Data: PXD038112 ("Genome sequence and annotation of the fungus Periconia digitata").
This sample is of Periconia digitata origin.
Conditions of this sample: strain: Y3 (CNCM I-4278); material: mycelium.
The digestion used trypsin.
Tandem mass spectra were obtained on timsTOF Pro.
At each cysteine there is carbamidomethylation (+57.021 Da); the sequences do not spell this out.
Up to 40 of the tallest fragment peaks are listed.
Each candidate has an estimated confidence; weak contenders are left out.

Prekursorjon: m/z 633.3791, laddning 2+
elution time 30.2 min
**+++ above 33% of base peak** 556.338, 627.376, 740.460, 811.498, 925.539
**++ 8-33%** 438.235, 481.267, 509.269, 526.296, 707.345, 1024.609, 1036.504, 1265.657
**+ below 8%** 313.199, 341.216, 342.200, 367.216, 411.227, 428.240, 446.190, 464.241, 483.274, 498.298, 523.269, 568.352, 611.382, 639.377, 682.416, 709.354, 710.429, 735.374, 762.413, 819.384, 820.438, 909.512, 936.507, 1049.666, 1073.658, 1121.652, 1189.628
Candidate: AGLVNAIAPALQK
Posterior probability: 99%
Next best: n/a
Calculated monoisotopic mass: 1264.7503 Da; Explained intensity: 73%; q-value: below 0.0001; From protein: Uncharacterized protein (PDIGIT_LOCUS15245, A0A9W4UX82); Location: 663-675; Measured neutral mass: 1264.744 Da; Residues whose order the peaks leave open: A1-L3, P9-K13
Assigned peaks: 556.338 = y5; 627.376 = y6; 740.460 = y7; 811.498 = y8; 925.539 = y9; 1024.609 = y10; 341.216 = b4; 526.296 = b6; 639.377 = b7; 438.235 = b5-17; 509.269 = b6-17; 498.298 = a6; 611.382 = a7